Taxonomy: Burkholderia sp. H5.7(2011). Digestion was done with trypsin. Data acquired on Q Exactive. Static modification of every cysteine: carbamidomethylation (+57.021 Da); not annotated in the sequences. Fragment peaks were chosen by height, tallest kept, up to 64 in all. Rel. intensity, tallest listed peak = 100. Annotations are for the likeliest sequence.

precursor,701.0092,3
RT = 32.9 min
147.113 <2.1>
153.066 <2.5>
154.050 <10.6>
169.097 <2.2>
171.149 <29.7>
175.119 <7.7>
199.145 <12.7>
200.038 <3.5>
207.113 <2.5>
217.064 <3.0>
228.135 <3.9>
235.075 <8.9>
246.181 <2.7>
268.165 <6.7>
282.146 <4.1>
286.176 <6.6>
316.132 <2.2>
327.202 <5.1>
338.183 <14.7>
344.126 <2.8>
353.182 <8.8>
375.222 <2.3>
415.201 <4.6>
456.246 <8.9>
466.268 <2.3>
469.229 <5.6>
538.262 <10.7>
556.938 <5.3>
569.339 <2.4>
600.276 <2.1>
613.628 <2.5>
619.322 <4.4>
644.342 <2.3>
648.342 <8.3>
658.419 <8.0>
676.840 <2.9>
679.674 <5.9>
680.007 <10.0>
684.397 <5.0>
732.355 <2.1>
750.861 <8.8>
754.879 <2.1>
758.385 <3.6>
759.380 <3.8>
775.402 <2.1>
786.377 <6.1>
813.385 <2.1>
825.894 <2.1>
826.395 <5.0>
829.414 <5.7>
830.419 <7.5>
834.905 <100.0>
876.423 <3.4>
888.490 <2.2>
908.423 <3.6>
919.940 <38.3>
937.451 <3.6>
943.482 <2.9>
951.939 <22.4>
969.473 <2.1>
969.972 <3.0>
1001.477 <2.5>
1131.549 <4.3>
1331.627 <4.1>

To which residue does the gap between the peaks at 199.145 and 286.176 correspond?
The difference is 87.031, which corresponds to serine (S), residue mass 87.032.

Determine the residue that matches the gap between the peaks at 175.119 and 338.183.
The residue mass of tyrosine (Y) is 163.063, which matches the gap of 163.064.

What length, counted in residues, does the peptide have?
Residues: 18.

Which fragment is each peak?
175.119 → y1+
338.183 → y2+
538.262 → y4+
937.451 → y7+
469.229 → y7++
600.276 → y9++
750.861 → y12++
786.377 → y13++
834.905 → y14++
908.423 → y15++
951.939 → y16++
1001.477 → y17++
199.145 → b2+
286.176 → b3+
825.894 → y14-H2O++
826.395 → y14-NH3++
876.423 → y15-CH4SO++
919.940 → y16-CH4SO++
969.473 → y17-CH4SO++
268.165 → b3-H2O+
415.201 → b4-H2O+
466.268 → b5-CH4SO+
171.149 → a2+
679.674 → precursor-CH4SO+++
169.097 → internal PA
217.064 → internal SM[Oxidation]-H2O
235.075 → internal SM[Oxidation]
316.132 → internal M[Oxidation]PA
680.007 → precursor-CH4SO+++ 13C
969.972 → y17-CH4SO++ 13C

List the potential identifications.
  VVSM[Oxidation]PATTVFDRQDAEYR, 99%

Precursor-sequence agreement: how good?
A theoretical m/z of 701.0055 puts the error at +5.3 ppm.